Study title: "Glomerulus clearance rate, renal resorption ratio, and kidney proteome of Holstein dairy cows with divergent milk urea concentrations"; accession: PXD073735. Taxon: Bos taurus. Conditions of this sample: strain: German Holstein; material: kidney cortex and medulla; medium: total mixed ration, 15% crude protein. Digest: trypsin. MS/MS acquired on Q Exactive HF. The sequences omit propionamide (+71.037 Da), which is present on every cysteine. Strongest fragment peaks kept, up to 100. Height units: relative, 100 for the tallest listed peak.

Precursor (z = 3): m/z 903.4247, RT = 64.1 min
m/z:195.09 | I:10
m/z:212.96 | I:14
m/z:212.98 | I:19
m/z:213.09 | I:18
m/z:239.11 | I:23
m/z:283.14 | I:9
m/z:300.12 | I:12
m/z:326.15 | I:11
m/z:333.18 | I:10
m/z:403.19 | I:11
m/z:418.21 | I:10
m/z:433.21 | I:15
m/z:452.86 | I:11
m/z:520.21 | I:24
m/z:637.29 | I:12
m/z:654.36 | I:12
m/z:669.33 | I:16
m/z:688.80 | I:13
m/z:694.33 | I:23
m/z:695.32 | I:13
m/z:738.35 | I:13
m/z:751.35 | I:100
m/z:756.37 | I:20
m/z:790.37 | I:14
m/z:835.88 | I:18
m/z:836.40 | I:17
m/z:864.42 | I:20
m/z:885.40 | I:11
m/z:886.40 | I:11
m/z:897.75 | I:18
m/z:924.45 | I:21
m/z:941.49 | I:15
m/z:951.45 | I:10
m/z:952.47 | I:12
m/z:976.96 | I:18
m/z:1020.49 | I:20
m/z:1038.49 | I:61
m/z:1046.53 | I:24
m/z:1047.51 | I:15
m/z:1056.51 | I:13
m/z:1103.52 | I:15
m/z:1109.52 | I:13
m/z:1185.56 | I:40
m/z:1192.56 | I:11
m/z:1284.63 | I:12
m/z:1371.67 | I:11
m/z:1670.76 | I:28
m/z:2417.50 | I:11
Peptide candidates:
- HTSPVFSPANPDSSVEDCLAHLGEK, 99%
Mods: only the fixed ones | Mass error: -0.9 ppm | Bonds covered: 13 of 24 | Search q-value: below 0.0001 | Species: Bos taurus | Observed mass: 2707.252 Da
Explained peaks: 213.09 [internal PD], 239.11 [b2], 283.14 [internal PAN], 300.12 [internal PDS], 326.15 [b3], 333.18 [y3], 403.19 [internal FSPA], 418.21 [b8-H2O²⁺], 654.36 [y6], 669.33 [b6], 738.35 [b7-H2O], 756.37 [b7], 835.88 [y15²⁺], 897.75 [prec-NH3³⁺], 924.45 [b9], 941.49 [y8], 976.96 [y18²⁺], 1020.49 [y19²⁺], 1038.49 [b10], 1056.51 [y9], 1185.56 [y10], 1284.63 [y11], 1371.67 [y12], 1670.76 [y15]